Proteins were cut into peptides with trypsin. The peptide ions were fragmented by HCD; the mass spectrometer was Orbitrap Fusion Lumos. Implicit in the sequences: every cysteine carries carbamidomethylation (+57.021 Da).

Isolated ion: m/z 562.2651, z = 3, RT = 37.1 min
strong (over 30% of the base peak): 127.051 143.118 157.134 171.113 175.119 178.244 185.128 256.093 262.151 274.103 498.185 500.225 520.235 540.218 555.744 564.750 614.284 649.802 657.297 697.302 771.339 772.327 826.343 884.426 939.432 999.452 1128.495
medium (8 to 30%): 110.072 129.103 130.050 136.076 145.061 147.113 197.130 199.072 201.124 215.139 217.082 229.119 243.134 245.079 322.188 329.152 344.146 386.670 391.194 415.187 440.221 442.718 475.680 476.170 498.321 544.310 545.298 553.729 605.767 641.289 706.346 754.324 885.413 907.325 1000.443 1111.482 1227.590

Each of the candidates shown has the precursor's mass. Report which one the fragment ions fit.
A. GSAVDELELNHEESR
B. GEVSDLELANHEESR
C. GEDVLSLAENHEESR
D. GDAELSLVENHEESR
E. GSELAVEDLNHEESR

Option E, GSELAVEDLNHEESR.

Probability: 0.99
Interpreted peaks: 110.07: imm. H, 127.05: b(2)-H2O, 143.12: internal-AV-CO, 145.06: b(2), 157.13: internal-LA-CO, 171.11: internal-AV, 175.12: y(1), 185.13: internal-LA, 199.07: internal-SE-H2O, 201.12: internal-VE-CO, 215.14: internal-EL-CO, 217.08: internal-SE, 229.12: internal-VE, 243.13: internal-EL, 245.08: internal-ED, 256.09: b(3)-H2O, 262.15: y(2), 274.10: b(3), 329.15: y(5)²⁺, 344.15: internal-VED, 391.19: y(3), 415.19: internal-AVED, 442.72: y(7)²⁺, 500.23: y(8)²⁺, 520.24: y(4), 555.74: y(9)-H2O²⁺, 564.75: y(9)²⁺, 605.77: y(10)-NH3²⁺, 614.28: y(10)²⁺, 641.29: y(11)-NH3²⁺, 649.80: y(11)²⁺, 657.30: y(5), 706.35: y(12)²⁺, 771.34: y(6), 884.43: y(7), 999.45: y(8), 1128.50: y(9)